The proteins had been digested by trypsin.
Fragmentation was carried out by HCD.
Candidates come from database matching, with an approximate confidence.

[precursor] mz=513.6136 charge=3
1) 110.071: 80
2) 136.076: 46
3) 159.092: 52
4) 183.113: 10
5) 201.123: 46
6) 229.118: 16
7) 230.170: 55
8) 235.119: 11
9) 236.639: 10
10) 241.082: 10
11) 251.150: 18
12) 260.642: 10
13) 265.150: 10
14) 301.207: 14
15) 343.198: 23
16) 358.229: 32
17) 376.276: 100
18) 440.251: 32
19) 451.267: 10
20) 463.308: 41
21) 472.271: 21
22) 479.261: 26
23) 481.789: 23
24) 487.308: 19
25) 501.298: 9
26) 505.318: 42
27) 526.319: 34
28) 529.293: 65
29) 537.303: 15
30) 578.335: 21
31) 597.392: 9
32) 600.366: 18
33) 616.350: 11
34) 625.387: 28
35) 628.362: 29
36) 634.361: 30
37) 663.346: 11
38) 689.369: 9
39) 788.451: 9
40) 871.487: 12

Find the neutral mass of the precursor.
1537.819 Da, which is the difference m/z − 1.00728 multiplied by 3.

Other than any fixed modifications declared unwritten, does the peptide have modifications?
Reportable modification: yes; a TMT 6/10/11-plex tag on K11.

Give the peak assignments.
376.276 y1, 505.318 y2, 634.361 y3, 229.118 b2, 479.261 b4, 663.346 b6, 487.308 y2-H2O, 616.350 y3-H2O, 201.123 a2, 451.267 a4, 110.071 Imm-H, 230.170 cleaved tag

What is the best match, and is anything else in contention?
DLLHPSLEEEK(tmt)
Match confidence: 0.99

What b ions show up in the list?
b2, b4 and b6.